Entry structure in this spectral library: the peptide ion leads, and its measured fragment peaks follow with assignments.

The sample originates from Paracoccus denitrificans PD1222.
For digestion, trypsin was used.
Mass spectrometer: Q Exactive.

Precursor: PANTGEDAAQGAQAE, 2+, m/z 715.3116
101.071 [704] = Imm-Q
102.056 [90] = Imm-E
129.066 [619] = int. GA
130.051 [103] = y1-H2O
141.103 [90] = a2
148.061 [944] = y1
155.082 [115]
159.501 [97]
169.097 [124] = b2
183.076 [99]
186.544 [92]
200.103 [427] = int. AQ
212.103 [111]
219.097 [999] = y2
230.114 [115]
257.125 [528] = int. AQG
283.141 [346] = b3
328.162 [169] = int. AAQG
329.145 [318] = y3-H2O
347.159 [110] = y3
384.187 [95] = b4
456.222 [107]
506.721 [277]
570.250 [154] = b6
685.277 [189] = b7
739.290 [134] = b8-NH3
756.319 [183] = b8
810.336 [114] = b9-NH3
827.351 [164] = b9
Est. probability: 99%

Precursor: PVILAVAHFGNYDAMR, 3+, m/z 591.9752
127.087 [89]
128.107 [93]
129.102 [122]
136.076 [193] = Imm-Y
141.102 [104]
147.113 [102]
155.082 [493]
169.098 [97]
169.134 [999] = a2
173.129 [168]
175.119 [265] = y1
185.129 [125] = int. LA
197.129 [635] = b2
199.181 [116] = int. IL-CO
201.124 [118]
209.104 [105] = int. AH
226.156 [83]
227.176 [193] = int. IL
248.160 [116]
254.149 [130]
285.010 [92]
298.213 [137] = int. ILA
310.213 [177] = b3
355.071 [347]
377.197 [174] = y3
555.744 [143] = y9++
598.368 [435]
676.318 [134] = y12++
727.410 [125]
732.858 [91] = y13++
789.396 [123] = y14++
826.352 [376] = y7
874.482 [95]
931.504 [328]
973.419 [336] = y8
1030.574 [98]
1085.547 [116]
1087.589 [187]
1110.480 [204] = y9
1181.519 [168] = y10
Est. probability: 99%

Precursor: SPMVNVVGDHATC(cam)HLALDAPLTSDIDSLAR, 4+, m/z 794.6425
227.107 [69]
244.130 [302]
246.156 [71] = y2
277.119 [67]
294.182 [167] = int. PLT-H2O
304.115 [88] = int. TSD
312.192 [160] = int. PLT
316.134 [245] = b3
387.208 [63] = a4
415.203 [90] = b4
446.273 [532] = y4
455.212 [180]
459.257 [363]
514.251 [84] = int. PLTSD
561.302 [753] = y5
585.310 [179] = y11-H2O++
604.810 [188]
628.314 [180] = b6
639.972 [83] = b18+++
663.651 [69] = b19+++
674.384 [565] = y6
752.858 [69]
753.341 [189] = b14++
789.410 [667] = y7
810.397 [72]
845.397 [172] = b16++
858.435 [67] = y8-H2O
876.444 [999] = y8
899.423 [66] = b9
902.454 [65]
902.919 [62]
959.444 [304] = b18++
977.493 [982] = y9
994.976 [401] = b19++
1038.509 [62]
1090.574 [294] = y10
1091.554 [99]
1169.634 [67]
1187.631 [302] = y11
1208.612 [102]
Est. probability: 99%

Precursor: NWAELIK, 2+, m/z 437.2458
66.505 [115]
70.066 [899]
84.045 [95] = Imm-E-H2O
84.082 [265] = Imm-K-NH3
86.097 [999] = Imm-L/I
87.056 [218] = a1
88.040 [146]
104.054 [104]
110.072 [96]
120.081 [367]
129.102 [349] = y1-H2O
130.065 [437]
130.086 [319] = y1-NH3
141.066 [109]
142.061 [95]
147.113 [575] = y1
159.092 [225] = Imm-W
169.076 [73]
170.060 [76]
199.087 [205]
201.087 [101] = int. AE
225.066 [82]
233.165 [129]
235.108 [121]
251.121 [72]
256.108 [116]
260.197 [213] = y2
273.135 [448] = a2
314.171 [255] = int. AEL
370.154 [68]
371.711 [115] = y6-NH3++
373.281 [98] = y3
388.240 [107]
420.219 [145]
502.324 [118] = y4
573.361 [458] = y5
580.241 [71]
599.338 [93]
775.468 [104]
830.476 [97]
Est. probability: 99%